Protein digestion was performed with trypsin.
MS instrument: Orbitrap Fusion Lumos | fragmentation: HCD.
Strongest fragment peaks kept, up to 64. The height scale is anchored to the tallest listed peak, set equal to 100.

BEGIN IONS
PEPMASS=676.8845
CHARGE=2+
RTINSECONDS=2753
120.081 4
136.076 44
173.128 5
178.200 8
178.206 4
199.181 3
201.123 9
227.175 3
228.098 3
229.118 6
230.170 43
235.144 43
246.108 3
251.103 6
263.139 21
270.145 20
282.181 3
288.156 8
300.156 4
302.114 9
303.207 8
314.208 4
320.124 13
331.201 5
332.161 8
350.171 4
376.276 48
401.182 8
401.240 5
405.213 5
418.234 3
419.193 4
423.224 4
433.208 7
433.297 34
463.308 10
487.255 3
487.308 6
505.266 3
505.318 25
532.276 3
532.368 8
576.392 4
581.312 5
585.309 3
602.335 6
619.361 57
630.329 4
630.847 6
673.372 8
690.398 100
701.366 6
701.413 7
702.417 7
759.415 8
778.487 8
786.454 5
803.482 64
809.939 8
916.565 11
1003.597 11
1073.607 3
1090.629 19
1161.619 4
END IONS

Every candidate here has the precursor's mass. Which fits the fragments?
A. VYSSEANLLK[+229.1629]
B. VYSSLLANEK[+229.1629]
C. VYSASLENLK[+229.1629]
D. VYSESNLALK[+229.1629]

(B)
Totals of matched b and y ions: 6 for A, 10 for B, 5 for C and 5 for D.

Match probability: 99%
Peak annotations: imm. Y 136.08; int. SL-28 173.13; int. LL-28 199.18; int. SL 201.12; int. LL 227.18; tag ion 230.17; a2 235.14; int. YS 251.10; b2 263.14; int. SSL-18 270.15; int. SSL 288.16; int. SLL 314.21; b3-18 332.16; b3 350.17; y1 376.28; int. SSLL 401.24; b4-18 419.19; y2-18 487.31; y2 505.32; b5-18 532.28; y3-17 602.34; y3 619.36; y4-17 673.37; y4 690.40; y5-17 786.45; y5 803.48; y6 916.57; y7 1003.60; y8-17 1073.61; y8 1090.63